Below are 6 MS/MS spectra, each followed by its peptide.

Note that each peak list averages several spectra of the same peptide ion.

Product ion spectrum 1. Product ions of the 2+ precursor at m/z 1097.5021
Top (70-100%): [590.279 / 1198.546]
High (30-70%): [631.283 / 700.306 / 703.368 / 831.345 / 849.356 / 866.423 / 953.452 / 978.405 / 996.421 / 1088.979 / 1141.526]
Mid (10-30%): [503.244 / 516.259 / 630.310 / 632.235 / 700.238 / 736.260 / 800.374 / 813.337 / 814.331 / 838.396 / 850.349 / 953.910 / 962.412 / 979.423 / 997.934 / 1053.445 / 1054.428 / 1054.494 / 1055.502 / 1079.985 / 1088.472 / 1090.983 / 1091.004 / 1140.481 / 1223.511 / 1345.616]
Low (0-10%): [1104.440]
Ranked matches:
1. ISSIDDSMFGSTSYLSEQAR: 99%
Peak identities: 503.244 is y_4, 516.259 is b_5, 590.279 is y_5, 631.283 is b_6, 700.306 is b_7-H2O, 703.368 is y_6, 831.345 is b_8-H2O, 849.356 is b_8, 850.349 is b_8 13C, 866.423 is y_7, 953.452 is y_8, 953.910 is y_17(2+), 978.405 is b_9-H2O, 979.423 is b_9-H2O 13C, 996.421 is b_9, 1053.445 is b_10, 1054.494 is y_9, 1055.502 is y_9 13C, 1088.472 is parent-H2O(2+), 1088.979 is parent-NH3(2+), 1140.481 is b_11, 1141.526 is y_10, 1198.546 is y_11, 1223.511 is b_12-H2O, 1345.616 is y_12

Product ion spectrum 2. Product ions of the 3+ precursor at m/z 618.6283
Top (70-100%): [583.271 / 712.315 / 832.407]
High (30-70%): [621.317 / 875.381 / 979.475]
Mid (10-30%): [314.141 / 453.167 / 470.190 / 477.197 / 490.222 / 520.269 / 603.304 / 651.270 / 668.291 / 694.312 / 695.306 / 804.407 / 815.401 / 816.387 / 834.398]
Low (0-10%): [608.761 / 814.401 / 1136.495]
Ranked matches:
1. KDYITPNFYEIQDAH: 99%
Peak identities: 453.167 is y_4-NH3, 470.190 is y_4, 520.269 is b_4, 583.271 is y_5, 603.304 is b_5-H2O, 608.761 is y_10-NH3(2+), 621.317 is b_5, 651.270 is internal-PNFYE, 694.312 is y_6-H2O, 695.306 is y_6-H2O 13C, 712.315 is y_6, 804.407 is a_7, 832.407 is b_7, 875.381 is y_7, 979.475 is b_8, 1136.495 is y_9

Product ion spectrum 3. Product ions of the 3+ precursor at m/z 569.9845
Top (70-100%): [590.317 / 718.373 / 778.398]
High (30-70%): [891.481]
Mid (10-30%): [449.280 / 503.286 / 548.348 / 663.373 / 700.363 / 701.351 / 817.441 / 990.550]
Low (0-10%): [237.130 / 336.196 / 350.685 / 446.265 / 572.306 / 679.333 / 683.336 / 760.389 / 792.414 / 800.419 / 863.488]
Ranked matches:
1. HVVIVDDLVQSGGTLR: 99%
Peak identities: 237.130 is b_2, 336.196 is b_3, 350.685 is y_7-H2O(2+), 446.265 is y_4, 449.280 is b_4, 503.286 is y_5, 548.348 is b_5, 572.306 is y_6-H2O, 590.317 is y_6, 663.373 is b_6, 700.363 is y_7-H2O, 701.351 is y_7-NH3, 718.373 is y_7, 760.389 is b_7-H2O, 778.398 is b_7, 800.419 is y_8-NH3, 817.441 is y_8, 863.488 is a_8, 891.481 is b_8, 990.550 is b_9

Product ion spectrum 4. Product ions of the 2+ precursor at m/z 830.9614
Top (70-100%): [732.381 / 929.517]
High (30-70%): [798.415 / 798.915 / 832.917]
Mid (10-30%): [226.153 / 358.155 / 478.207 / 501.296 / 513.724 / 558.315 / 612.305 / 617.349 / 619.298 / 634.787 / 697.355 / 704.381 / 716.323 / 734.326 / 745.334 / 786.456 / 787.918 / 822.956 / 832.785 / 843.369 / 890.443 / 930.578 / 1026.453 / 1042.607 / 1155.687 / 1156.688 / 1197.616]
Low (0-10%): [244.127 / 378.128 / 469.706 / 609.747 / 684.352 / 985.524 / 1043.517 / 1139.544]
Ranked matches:
1. KDDFLLPGVTEVTVK: 90%
Peak identities: 244.127 is b_2, 378.128 is internal-DDF, 558.315 is y_5-NH3, 619.298 is b_5, 704.381 is a_6, 732.381 is b_6, 929.517 is y_9, 985.524 is b_9, 1042.607 is y_10, 1155.687 is y_11, 1156.688 is y_11 13C, 1197.616 is b_11-H2O

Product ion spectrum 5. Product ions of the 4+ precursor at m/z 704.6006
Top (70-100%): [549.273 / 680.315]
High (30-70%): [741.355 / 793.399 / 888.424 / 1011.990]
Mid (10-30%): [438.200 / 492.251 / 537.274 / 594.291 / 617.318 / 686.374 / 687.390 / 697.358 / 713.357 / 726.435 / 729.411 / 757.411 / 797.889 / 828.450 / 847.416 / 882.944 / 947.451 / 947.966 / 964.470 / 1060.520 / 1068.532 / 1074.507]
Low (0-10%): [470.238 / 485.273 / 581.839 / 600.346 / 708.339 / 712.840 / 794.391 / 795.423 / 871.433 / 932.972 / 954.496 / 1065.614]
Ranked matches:
1. HAAGTVGFFWLVNHGVAEELMGGM[+15.9949]LR: 99%
Peak identities: 438.200 is b_5, 485.273 is y_5-CH4SO, 492.251 is y_4, 537.274 is b_6, 549.273 is y_5, 594.291 is b_7, 680.315 is y_6, 708.339 is y_13(2+), 713.357 is a_8, 741.355 is b_8, 793.399 is y_7, 794.391 is b_23(3+), 797.889 is b_15(2+), 847.416 is b_16(2+), 871.433 is y_16(2+), 882.944 is b_17(2+), 888.424 is b_9, 947.451 is b_18(2+), 947.966 is b_18(2+) 13C, 964.470 is y_17(2+), 1011.990 is b_19(2+), 1068.532 is b_20(2+), 1074.507 is b_10

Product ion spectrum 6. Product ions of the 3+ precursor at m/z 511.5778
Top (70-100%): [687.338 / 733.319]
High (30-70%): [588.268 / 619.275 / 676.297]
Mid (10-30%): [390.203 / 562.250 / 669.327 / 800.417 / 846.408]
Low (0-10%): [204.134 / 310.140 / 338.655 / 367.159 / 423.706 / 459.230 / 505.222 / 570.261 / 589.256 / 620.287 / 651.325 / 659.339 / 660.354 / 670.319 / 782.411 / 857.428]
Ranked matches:
1. KSNEEVLGGGGDGEGK: 99%
Peak identities: 204.134 is y_2, 310.140 is y_7(2+), 338.655 is y_8(2+), 367.159 is y_9(2+), 390.203 is y_4, 423.706 is y_10(2+), 459.230 is b_4, 505.222 is y_5, 562.250 is y_6, 570.261 is b_5-H2O, 588.268 is b_5, 619.275 is y_7, 620.287 is y_7 13C, 659.339 is a_6, 669.327 is b_6-H2O, 670.319 is b_6-NH3, 676.297 is y_8, 687.338 is b_6, 733.319 is y_9, 782.411 is b_7-H2O, 800.417 is b_7, 846.408 is y_10, 857.428 is b_8

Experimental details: Taxonomy: Zea mays. How were the ions fragmented? By CID.